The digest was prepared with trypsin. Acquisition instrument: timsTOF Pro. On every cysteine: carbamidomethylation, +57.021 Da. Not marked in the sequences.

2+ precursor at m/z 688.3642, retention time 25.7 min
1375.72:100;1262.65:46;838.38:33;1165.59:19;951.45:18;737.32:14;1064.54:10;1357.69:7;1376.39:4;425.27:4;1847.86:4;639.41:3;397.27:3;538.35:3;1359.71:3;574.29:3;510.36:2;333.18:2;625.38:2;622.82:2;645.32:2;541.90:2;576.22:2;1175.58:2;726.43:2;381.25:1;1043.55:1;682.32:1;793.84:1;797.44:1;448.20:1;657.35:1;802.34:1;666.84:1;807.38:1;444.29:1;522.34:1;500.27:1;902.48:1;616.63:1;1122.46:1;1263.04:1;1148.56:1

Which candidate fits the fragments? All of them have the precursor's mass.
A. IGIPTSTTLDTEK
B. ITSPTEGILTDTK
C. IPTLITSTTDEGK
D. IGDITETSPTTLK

IPTLITSTTDEGK, option C. Matched b and y ions per candidate: 2 for A, 2 for B, 12 for C and 2 for D.

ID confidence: very strong
Peak assignments: y3 (333.18) | b4 (425.27) | y4 (448.20) | a5 (510.36) | b5 (538.35) | y11-H2O^2 (574.29) | y12-H2O^2 (622.82) | b6 (639.41) | b7 (726.43) | y7 (737.32) | y8 (838.38) | y9 (951.45) | b10 (1043.55) | y10 (1064.54) | y11-NH3 (1148.56) | y11 (1165.59) | y12 (1262.65) | p (1375.72)